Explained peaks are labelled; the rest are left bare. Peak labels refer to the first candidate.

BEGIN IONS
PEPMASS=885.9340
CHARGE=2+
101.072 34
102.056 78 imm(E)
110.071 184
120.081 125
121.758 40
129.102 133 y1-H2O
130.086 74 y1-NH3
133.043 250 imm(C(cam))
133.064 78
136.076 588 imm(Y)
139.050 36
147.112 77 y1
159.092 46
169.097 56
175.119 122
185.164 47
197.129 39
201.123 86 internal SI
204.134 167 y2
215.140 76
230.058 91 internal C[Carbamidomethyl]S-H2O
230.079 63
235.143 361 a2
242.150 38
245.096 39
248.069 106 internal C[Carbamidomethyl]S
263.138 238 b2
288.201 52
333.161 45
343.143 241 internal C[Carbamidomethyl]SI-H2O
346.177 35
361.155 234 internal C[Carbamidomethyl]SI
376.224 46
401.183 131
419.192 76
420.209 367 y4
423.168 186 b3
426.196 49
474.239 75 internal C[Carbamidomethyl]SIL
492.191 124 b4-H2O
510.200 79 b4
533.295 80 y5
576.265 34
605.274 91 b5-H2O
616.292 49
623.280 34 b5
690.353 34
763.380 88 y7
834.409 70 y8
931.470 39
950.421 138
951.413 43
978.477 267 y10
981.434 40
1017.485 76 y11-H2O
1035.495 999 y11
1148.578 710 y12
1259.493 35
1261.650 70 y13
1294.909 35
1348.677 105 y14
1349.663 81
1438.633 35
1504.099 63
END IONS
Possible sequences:
#1 YVC[Carbamidomethyl]SILGGSATEISEGK | firm
PTMs: carbamidomethylation on C3 | Calculated monoisotopic mass: 1769.8506 Da | Precursor mass error: +1.6 ppm | Bond coverage: 12 of 16 | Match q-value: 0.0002 | Taxon: Danio rerio | Order not shown by the fragments: Y1-V2, G8-S9, T11-E12, S14-E15

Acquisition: The sample under study is from Danio rerio. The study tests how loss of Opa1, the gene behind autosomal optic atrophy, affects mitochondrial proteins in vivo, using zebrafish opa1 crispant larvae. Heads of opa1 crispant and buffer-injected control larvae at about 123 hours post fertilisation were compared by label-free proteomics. The protease used was trypsin. The instrument used was Q Exactive. Where isotope peaks gave a fragment's charge, it was converted to its singly charged m/z.